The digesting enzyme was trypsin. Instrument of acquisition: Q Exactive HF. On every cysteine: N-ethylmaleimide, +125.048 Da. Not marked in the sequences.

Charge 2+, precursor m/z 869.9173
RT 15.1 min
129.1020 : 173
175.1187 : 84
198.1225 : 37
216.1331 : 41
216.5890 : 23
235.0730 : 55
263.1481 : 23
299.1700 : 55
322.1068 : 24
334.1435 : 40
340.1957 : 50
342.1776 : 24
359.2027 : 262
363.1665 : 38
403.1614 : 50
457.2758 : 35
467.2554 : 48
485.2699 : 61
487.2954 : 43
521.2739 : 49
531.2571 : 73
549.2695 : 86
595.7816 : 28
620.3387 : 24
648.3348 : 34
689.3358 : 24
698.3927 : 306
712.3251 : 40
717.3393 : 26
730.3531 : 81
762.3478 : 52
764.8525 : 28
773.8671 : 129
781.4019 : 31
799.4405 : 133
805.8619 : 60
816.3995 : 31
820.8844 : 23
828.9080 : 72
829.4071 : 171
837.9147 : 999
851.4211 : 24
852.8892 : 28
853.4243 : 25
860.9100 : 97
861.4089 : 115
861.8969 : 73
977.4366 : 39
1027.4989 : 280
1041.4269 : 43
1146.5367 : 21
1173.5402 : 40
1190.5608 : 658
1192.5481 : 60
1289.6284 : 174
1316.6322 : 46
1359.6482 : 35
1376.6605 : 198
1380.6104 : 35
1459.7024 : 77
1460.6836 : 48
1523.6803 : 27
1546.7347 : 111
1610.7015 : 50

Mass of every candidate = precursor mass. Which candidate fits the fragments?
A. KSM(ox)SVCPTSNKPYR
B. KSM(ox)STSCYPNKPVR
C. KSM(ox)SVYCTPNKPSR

C, KSM(ox)SVYCTPNKPSR. Matches (b and y ions) = 12 for A, 9 for B and 20 for C.

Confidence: confident, 99%
Peak labels:
y1+ +R: 175.12
y3+ +PS: 359.20
y4+ +K: 487.30
y6+ +PN: 698.39
y7+ +T: 799.44
y8+ +C: 1027.50
y9+ +Y: 1190.56
y9++: 595.78
y10+ +V: 1289.63
y11+ +S: 1376.66
y12+ +M(ox): 1523.68
y12++: 762.35
y13+ +S: 1610.70
y13++: 805.86
b2+ +KS: 216.13
b3+ +M(ox): 363.17
b5+ +SV: 549.27
b6+ +Y: 712.33
b8+ +CT: 1041.43
b11+ +PNK: 1380.61
y3-NH3+: 342.18
y9-NH3+: 1173.54
y11-NH3+: 1359.65
y12-CH4SO++: 730.35
b2-H2O+: 198.12
b3-CH4SO+: 299.17
b5-CH4SO+: 485.27
b5-H2O+: 531.26
b6-CH4SO+: 648.33
b8-CH4SO+: 977.44
b13-H2O++: 773.87
a5+: 521.27
precursor-CH4SO++: 837.91
precursor-H2O++: 860.91
precursor-NH3++: 861.41
internal SM(ox): 235.07
internal SM(ox)S: 322.11
internal M(ox)SV: 334.14
internal PNK: 340.20